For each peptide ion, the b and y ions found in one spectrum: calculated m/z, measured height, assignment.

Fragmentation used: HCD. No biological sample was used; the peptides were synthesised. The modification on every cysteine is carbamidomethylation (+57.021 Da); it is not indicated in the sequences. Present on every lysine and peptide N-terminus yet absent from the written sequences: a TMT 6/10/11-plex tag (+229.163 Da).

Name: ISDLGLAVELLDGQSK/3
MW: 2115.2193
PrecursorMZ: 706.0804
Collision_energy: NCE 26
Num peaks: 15
376.276 48 y1
438.753 8 y6++
463.308 59 y2
591.366 20 y3
648.388 76 y4
658.397 8 b4
715.419 15 b5
763.415 100 y5
828.503 41 b6
876.499 33 y6
899.540 51 b7
989.583 12 y7
998.608 28 b8
1127.651 31 b9
1240.735 16 b10

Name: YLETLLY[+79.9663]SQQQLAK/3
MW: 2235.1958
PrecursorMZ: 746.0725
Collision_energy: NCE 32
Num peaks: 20
224.160 2 y2++
280.702 2 y3++
344.731 2 y4++
376.276 65 y1
393.234 3 b1
447.313 100 y2
506.318 5 b2
560.397 69 y3
635.360 10 b3
688.456 38 y4
736.408 23 b4
816.514 15 y5
849.492 56 b5
962.576 53 b6
1031.605 7 y7
1205.606 28 b7
1274.634 6 y8
1292.638 6 b8
1420.696 6 b9
1548.755 4 b10

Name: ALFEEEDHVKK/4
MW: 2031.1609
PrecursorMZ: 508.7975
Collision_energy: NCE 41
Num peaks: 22
301.207 52 b1
323.892 14 y4+++
362.234 3 y5+++
367.270 70 y2++
376.276 29 y1
414.291 100 b2
416.805 80 y3++
485.334 62 y4++
491.277 1 y8+++
542.848 26 y5++
561.360 63 b3
600.790 4 b8++
607.369 15 y6++
671.890 11 y7++
690.402 51 b4
733.534 6 y2
736.411 6 y8++
809.946 3 y9++
819.445 21 b5
832.602 3 y3
948.488 6 b6
1063.515 20 b7